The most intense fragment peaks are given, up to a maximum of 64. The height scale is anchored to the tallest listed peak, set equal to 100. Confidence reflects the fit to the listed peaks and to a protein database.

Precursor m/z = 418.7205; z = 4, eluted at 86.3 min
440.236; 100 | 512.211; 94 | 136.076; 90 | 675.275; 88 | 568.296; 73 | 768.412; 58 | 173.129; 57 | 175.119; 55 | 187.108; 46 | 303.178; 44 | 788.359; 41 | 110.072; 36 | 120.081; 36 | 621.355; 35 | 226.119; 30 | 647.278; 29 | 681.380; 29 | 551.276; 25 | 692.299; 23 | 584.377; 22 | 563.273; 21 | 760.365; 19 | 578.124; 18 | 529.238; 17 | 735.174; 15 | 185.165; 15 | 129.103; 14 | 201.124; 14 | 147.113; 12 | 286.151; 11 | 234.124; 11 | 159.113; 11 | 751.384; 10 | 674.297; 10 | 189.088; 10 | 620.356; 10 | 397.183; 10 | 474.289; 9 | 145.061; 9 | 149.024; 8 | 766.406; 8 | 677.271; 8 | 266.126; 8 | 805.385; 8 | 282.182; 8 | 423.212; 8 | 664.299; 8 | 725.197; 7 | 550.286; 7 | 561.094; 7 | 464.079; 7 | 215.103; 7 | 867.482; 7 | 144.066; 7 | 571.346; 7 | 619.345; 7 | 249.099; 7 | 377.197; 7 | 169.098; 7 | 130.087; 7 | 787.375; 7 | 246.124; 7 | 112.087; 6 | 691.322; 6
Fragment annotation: y1 +R (175.119), y2 +Q (303.178), y3 +H (440.236), y4 +Q (568.296), y5 +L (681.380), y6 +S (768.412), y7 +V (867.482), b4 (529.238), b5 +Y (692.299), b6 +L (805.385), y2-NH3 (286.151), y3-NH3 (423.212), y4-H2O (550.286), y6-NH3 (751.384), b3-NH3 (397.183), b4-NH3 (512.211), b5-NH3 (675.275), b6-H2O (787.375), b6-NH3 (788.359), internal VS-CO (159.113), internal VS-H2O (169.098), internal SL-CO (173.129), internal VS (187.108), internal SL (201.124), internal QH (266.126), imm H (110.072), imm R-NH3 (112.087), imm Y (136.076)
Rank 1: QERDYLVSLQHQR
Certainty: 99%
Could also be: n/a
Modifications: none
Chemical formula: C71H114N24O23
Calculated mass: 1670.8489 Da
Bond coverage: 9 of 12
Protein: TRAF2 and NCK-interacting protein kinase (TNIK, Q9UKE5)
Location: 495-507
Taxon: Homo sapiens
Precursor neutral mass: 1670.853 Da

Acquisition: The material is from Homo sapiens. Recorded for this sample: strain: HEK293T; material: cells; method: Q Exactive, data-dependent MS/MS. Enzymatic digestion was performed using trypsin. Fragmentation used: HCD.